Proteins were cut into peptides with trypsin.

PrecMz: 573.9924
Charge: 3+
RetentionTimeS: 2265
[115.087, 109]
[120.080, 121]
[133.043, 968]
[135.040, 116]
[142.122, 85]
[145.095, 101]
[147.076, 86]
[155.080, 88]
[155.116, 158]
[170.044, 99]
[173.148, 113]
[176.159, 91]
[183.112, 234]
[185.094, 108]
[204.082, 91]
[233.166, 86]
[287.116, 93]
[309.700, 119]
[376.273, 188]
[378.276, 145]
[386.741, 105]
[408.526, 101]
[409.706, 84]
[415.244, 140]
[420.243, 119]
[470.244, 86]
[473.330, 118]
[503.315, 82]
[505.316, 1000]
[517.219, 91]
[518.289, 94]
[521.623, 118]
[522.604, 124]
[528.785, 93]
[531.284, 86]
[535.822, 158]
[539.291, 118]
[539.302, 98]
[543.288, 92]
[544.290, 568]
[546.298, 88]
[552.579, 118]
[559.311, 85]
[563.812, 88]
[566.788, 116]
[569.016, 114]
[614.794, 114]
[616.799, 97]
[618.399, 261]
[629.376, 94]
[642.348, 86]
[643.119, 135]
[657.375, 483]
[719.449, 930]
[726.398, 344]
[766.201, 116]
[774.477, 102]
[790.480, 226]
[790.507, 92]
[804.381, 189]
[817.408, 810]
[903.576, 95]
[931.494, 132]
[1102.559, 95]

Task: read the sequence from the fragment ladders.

For the precursor at m/z 573.9924 in charge state 3+, the neutral mass is 1718.955 Da.

y series read C-terminus first; origin at water plus a proton (19.018):
y1 376.273: +357.255 = K(+229.16)
y2 505.316: +129.043 = E
y3 618.399: +113.083 = L/I
y4 719.449: +101.050 = T
y5 790.480: +71.031 = A
y6 903.576: +113.096 = L/I
The last y ion falls 816.39 short of MH+, which corresponds to a gap that this step does not resolve

b-ion series, N-terminus onward, starting at 1.007 (a proton):
b2 415.244: +414.237 = a gap that fits A + N, or G + Q, after taking off the terminal +229.16 (order open)
b3 544.290: +129.046 = E
b4 657.375: +113.085 = L/I
b5 817.408: +160.033 = C(+57.02)
b? 1102.559: +285.151 = a gap that fits E + R, or V + W (order open)
Delta mass, final b ion to full peptide (MH+ minus water): 599.39 = a gap that this step does not resolve

That gives [gap 414.237]ELC[Carbamidomethyl]LATLEK[TMT6plex]; these steps do not settle the rest. L = Leu or Ile.

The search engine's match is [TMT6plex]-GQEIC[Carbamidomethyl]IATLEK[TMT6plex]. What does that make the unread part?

Gap 414.237 -> [TMT6plex]-GQ (414.243)
Its calculated mass is 1718.964 Da, and the precursor gives 1718.955.

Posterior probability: 99%
What each peak is: 133.043: immonium C(cam); 309.700: y(3)++; 376.273: y(1)+; 386.741: y(5)-H2O++; 415.244: b(2)+; 505.316: y(2)+; 544.290: b(3)+; 618.399: y(3)+; 629.376: a(4)+; 657.375: b(4)+; 719.449: y(4)+; 790.480: y(5)+; 817.408: b(5)+; 903.576: y(6)+; 1102.559: b(8)+